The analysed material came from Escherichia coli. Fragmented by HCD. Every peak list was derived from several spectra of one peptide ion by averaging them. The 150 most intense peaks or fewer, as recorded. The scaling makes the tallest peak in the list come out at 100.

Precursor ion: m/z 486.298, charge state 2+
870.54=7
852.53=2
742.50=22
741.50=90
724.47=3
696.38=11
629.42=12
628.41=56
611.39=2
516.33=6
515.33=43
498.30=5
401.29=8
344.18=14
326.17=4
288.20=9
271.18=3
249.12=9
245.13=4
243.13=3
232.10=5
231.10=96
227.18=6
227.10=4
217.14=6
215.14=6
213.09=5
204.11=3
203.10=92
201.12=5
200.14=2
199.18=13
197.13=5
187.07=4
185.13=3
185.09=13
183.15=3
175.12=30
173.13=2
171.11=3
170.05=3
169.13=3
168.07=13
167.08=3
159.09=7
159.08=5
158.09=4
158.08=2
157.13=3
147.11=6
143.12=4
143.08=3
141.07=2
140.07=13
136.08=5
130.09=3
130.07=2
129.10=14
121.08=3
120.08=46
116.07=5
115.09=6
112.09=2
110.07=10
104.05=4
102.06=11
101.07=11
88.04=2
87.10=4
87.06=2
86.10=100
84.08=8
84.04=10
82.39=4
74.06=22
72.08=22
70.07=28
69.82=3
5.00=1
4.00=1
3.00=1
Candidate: TELLNLLR
Conf.: 0.99
Alternatives: none in contention
Modified residues: none
Elemental formula: C43H78N12O13
Calculated mass: 970.5811 Da
Matched intensity: 69%
Bond coverage: 7 of 7
From protein: Large ribosomal subunit protein uL29 (rpmC, P0A7M6)
Organism: Escherichia coli
Residues whose order the peaks leave open: none
Assignments:
175.12 y1
288.20 y2
401.29 y3
515.33 y4
628.41 y5
741.50 y6
870.54 y7
231.10 b2
344.18 b3
158.09 y1-NH3
271.18 y2-NH3
498.30 y4-NH3
611.39 y5-NH3
724.47 y6-NH3
852.53 y7-H2O
213.09 b2-H2O
326.17 b3-H2O
74.06 a1
203.10 a2
199.18 int(LL-CO)
215.14 int(EL-CO)
227.18 int(LL)
243.13 int(EL)
84.04 imm(E-H2O)
86.10 imm(L/I)
87.06 imm(N)
102.06 imm(E)
112.09 imm(R-NH3)
87.10 imm(L/I) isotope
204.11 a2 isotope
232.10 b2 isotope
516.33 y4 isotope
629.42 y5 isotope
742.50 y6 isotope